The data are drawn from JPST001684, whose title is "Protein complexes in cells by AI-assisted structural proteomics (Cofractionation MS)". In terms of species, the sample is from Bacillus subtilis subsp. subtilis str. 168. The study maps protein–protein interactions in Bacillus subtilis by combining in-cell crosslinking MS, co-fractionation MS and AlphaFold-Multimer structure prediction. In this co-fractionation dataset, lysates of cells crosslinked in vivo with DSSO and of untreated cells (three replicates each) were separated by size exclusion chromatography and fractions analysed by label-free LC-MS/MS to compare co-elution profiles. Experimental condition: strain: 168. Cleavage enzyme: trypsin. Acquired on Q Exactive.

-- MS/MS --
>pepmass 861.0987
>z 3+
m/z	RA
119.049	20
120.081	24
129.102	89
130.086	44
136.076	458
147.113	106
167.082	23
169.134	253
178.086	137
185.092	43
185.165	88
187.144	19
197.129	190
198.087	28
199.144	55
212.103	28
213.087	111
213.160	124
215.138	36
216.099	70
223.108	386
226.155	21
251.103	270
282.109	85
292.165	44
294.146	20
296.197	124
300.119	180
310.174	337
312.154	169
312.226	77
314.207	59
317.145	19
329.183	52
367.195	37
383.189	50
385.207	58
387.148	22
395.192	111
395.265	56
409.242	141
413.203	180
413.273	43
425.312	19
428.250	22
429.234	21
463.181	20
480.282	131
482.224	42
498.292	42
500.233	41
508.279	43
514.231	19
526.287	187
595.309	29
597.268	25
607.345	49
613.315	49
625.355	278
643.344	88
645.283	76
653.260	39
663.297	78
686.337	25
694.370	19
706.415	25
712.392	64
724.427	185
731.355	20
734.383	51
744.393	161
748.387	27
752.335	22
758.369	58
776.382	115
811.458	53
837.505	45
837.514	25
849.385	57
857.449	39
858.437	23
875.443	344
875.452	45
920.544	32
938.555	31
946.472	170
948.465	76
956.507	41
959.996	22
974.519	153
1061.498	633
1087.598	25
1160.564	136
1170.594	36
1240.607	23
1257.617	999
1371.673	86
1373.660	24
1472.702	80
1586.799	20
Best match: no confident match